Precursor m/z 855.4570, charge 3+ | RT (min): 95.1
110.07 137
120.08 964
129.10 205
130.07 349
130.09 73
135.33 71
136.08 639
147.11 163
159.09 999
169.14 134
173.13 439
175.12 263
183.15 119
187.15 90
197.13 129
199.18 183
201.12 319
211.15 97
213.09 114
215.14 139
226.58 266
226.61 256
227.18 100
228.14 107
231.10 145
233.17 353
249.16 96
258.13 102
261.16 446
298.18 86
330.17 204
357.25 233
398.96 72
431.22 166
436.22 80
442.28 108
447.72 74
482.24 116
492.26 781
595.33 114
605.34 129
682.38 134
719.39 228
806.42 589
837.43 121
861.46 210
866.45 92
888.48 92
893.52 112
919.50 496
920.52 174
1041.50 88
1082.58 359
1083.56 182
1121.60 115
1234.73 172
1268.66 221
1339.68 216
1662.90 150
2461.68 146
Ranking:
1) SLETPVTSSPLIAWYLSNLPGYR, 0.99
Mods: none
Precursor mass error: +6.6 ppm
Backbone bonds with an ion: 13 of 22
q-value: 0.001
Organism: Arabidopsis thaliana
Neutral mass: 2563.349 Da
Cleavage: one end was not made by the enzyme
Fragment matches: 136.08 -> imm Y, 159.09 -> imm W, 169.14 -> internal-PV-CO, 173.13 -> a2+, 175.12 -> y1+, 183.15 -> internal-PL-CO, 197.13 -> internal-PV, 199.18 -> internal-LI-CO, 201.12 -> b2+, 211.15 -> internal-PL, 213.09 -> internal-ET-H2O, 227.18 -> internal-LI, 228.14 -> internal-NL, 231.10 -> internal-ET, 258.13 -> internal-AW, 298.18 -> internal-TPV, 330.17 -> b3+, 431.22 -> b4+, 492.26 -> y4+, 605.34 -> y5+, 719.39 -> y6+, 806.42 -> y7+, 919.50 -> y8+, 1082.58 -> y9+, 1268.66 -> y10+, 1339.68 -> y11+, 1662.90 -> y14+

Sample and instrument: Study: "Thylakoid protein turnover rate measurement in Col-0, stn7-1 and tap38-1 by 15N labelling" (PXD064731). Sample: Arabidopsis thaliana. Thylakoid proteins reduced (TCEP), alkylated (iodoacetamide), trypsin in-solution digest, C18 desalting; nano-LC (Ultimate 3000, PepMap C18) on Orbitrap Exploris 240 with a long acetonitrile gradient; 15N metabolic labelling for turnover. The sample: strain: Col-0; genotype: wild type; treatment: 15N metabolic labelling. Protease: trypsin. MS/MS on Orbitrap Exploris 240, fragmentation by HCD.